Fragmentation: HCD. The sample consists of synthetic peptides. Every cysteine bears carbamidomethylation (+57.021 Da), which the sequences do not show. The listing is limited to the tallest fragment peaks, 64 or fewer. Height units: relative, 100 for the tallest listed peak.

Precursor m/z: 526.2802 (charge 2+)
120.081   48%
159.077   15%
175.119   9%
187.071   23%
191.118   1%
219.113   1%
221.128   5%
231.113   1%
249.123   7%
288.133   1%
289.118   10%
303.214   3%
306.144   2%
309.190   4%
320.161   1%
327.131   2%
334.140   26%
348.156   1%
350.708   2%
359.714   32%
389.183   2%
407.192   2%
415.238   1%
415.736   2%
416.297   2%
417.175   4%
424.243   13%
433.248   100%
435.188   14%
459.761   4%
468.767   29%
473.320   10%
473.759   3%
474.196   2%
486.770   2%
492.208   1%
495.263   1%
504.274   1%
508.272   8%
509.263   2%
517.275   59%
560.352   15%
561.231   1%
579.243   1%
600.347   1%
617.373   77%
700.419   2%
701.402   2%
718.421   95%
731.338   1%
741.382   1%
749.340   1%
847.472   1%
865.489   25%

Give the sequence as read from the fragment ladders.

In neutral form, the 2+ precursor at m/z 526.2802 has a mass of 1050.546 Da.

y fragments, read from the C-terminus, starting with one water and one proton (19.018):
y1 175.119: +156.101 = R
y2 303.214: +128.095 = K
y3 416.297: +113.083 = L/I
y4 473.320: +57.023 = G
y5 560.352: +87.032 = S
y6 617.373: +57.021 = G
y7 718.421: +101.048 = T
y8 865.489: +147.068 = F
Last y ion to whole peptide (MH+): 186.06 = maybe W, or A + D, or E + G; order not shown

Take a proton (1.007) as the start and read the b series from the N-terminus:
b 187.071: +186.064 = maybe W, or A + D, or E + G; order not shown
b 334.140: +147.069 = F
b 435.188: +101.048 = T
b 492.208: +57.020 = G
b 579.243: +87.035 = S
b 749.340: +170.097 = maybe A + V, or G + L/I; order not shown
Last b -> MH+ - H2O (whole peptide): 284.20 = maybe K + R; order not shown

The steps fix <gap 186.064>FTGSGLKR, where a mass stands for residues that they leave open. Each L may be isoleucine.

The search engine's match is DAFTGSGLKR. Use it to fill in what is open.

DA accounts for the 186.064 gap (calc. 186.064).
The whole peptide comes to 1050.546 Da, against 1050.546 measured.

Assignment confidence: 99%
Fragment ions: 120.081 immonium F, 159.077 a2, 175.119 y1, 187.071 b2, 191.118 int(AF-CO), 219.113 int(AF), 221.128 int(FT-CO), 231.113 int(FT-H2O), 249.123 int(FT), 303.214 y2, 306.144 a3, 309.190 y6^2, 320.161 int(AFT), 334.140 b3, 350.708 y7-H2O^2, 359.714 y7^2, 407.192 a4, 416.297 y3, 417.175 b4-H2O, 424.243 y8-H2O^2, 433.248 y8^2, 435.188 b4, 459.761 y9-H2O^2, 468.767 y9^2, 473.320 y4, 474.196 b5-H2O, 492.208 b5, 517.275 p-H2O^2, 560.352 y5, 561.231 b6-H2O, 579.243 b6, 600.347 y6-NH3, 617.373 y6, 718.421 y7, 731.338 b8-H2O, 749.340 b8, 847.472 y8-H2O, 865.489 y8